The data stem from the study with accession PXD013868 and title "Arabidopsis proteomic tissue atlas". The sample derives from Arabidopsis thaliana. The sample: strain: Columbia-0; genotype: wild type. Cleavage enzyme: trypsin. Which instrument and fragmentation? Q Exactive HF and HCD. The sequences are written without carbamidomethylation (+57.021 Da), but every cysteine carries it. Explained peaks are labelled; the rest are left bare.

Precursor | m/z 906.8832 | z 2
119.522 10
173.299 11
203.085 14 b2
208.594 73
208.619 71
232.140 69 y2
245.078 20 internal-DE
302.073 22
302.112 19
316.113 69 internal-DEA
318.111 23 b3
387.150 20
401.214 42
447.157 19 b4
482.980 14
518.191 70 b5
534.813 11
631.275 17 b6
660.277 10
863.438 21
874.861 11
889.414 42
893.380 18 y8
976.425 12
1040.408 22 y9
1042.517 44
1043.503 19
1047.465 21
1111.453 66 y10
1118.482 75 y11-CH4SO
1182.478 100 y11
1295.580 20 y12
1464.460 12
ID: AMDEAIAAM[Oxidation]NGM[Oxidation]DLDGR
Chance of being right: 99%
Monoisotopic mass: 1811.7488 Da; Intensity explained: 55%; Bond coverage: 9 of 16; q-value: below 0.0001; Precursor neutral mass: 1811.752 Da; Stretches of unproven order: A1-M2, N10-D15, G16-R17